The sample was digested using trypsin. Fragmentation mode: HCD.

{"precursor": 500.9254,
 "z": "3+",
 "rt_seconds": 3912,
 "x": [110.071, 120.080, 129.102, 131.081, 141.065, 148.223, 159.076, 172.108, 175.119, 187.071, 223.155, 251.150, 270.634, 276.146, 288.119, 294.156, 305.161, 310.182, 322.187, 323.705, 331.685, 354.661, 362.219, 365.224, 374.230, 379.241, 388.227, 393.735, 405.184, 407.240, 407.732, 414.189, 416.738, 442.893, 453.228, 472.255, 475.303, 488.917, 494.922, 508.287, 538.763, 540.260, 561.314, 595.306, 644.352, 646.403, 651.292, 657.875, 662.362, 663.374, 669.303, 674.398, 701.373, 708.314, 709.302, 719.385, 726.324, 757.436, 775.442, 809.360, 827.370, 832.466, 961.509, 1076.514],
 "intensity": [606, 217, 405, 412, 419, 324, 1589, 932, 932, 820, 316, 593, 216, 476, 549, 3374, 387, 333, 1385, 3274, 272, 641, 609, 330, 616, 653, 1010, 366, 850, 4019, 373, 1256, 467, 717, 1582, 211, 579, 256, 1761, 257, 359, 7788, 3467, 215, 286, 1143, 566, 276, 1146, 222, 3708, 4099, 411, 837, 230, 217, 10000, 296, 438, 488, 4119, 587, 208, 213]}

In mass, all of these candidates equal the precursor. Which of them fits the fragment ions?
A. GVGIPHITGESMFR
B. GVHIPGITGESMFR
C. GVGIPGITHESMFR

B (GVHIPGITGESMFR). b and y ions with a match: 16 for A, 18 for B and 9 for C.

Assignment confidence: 0.99
Fragment annotation:
ion	m/z
imm(H)	110.071
imm(F)	120.080
a2	129.102
int TG-28	131.081
int TG-18	141.065
int TG	159.076
y1	175.119
int GE	187.071
int HI-28	223.155
int HI	251.150
y4(2+)	270.634
b3-18	276.146
int TGE	288.119
b3	294.156
y2-17	305.161
y2	322.187
y6-18(2+)	354.661
b8(2+)	388.227
y7-18(2+)	405.184
b4	407.240
b9-18(2+)	407.732
y7(2+)	414.189
b9(2+)	416.738
y3	453.228
b10-18(2+)	472.255
p-18(3+)	494.922
y10-18(2+)	538.763
y4	540.260
b6	561.314
y11-18(2+)	595.306
a7	646.403
y5-18	651.292
y5	669.303
b7	674.398
y6-18	708.314
y6-17	709.302
y6	726.324
b8-18	757.436
b8	775.442
y7-18	809.360
y7	827.370
b9	832.466
b10	961.509
y10-18	1076.514